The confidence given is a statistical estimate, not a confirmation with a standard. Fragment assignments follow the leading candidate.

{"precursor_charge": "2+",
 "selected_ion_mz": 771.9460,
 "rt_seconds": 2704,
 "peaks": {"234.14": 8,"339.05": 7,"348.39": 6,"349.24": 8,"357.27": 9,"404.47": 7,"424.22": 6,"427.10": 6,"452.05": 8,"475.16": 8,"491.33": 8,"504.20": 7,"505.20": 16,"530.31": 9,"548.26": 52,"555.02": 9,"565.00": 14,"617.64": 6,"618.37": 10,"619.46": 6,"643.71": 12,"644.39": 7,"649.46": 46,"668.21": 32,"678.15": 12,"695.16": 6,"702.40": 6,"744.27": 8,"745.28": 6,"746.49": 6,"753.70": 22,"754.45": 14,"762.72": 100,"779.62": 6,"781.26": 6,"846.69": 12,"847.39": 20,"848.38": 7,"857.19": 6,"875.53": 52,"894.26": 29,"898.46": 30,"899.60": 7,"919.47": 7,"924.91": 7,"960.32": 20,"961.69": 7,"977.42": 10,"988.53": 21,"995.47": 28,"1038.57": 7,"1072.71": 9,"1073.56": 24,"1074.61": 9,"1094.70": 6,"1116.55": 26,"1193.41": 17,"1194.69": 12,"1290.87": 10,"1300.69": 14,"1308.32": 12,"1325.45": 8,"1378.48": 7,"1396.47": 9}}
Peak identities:
y5+ 491.33
y6+ 548.26
y7+ 649.46
y9+ 875.53
y10+ 988.53
y11+ 1116.55
y13+ 1300.69
b4+ 427.10
b5+ 555.02
b6+ 668.21
b7+ 781.26
b9+ 995.47
b13+ 1325.45
b14+ 1396.47
y6-H2O+ 530.31
y8-H2O+ 744.27
b9-H2O+ 977.42
precursor-H2O++ 762.72
Peptide call: LEAIQIILTGSDAAK - 0.99
Chemical formula: C68H119N17O23
Monoisotopic mass: 1541.8665 Da
Precursor mass error: +7.1 ppm
Matched intensity: 48%
Bonds covered: 10 of 14
Species: Acetobacterium wieringae
Observed mass: 1541.877 Da

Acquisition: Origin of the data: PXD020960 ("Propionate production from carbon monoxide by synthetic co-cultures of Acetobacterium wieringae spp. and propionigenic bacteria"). The study covers Acetobacterium wieringae and Anaerotignum neopropionicum DSM 3847. Experimental condition: strain: Acetobacterium wieringae strain JM + Anaerotignum neopropionicum DSM 3847; material: cell pellet; treatment: carbon monoxide with 20 mM acetate; medium: basal medium with 1 mM formate, 0.1 g/L yeast extract, 20 mM acetate, CO/N2/CO2 (50:30:20) headspace; time: day 15; extract: SDS lysate, in-gel trypsin digest; fraction: gel slice 3. Digestion was done with trypsin. Setup: LTQ Orbitrap, CID. Expect fragment mass errors of up to 0.5 m/z.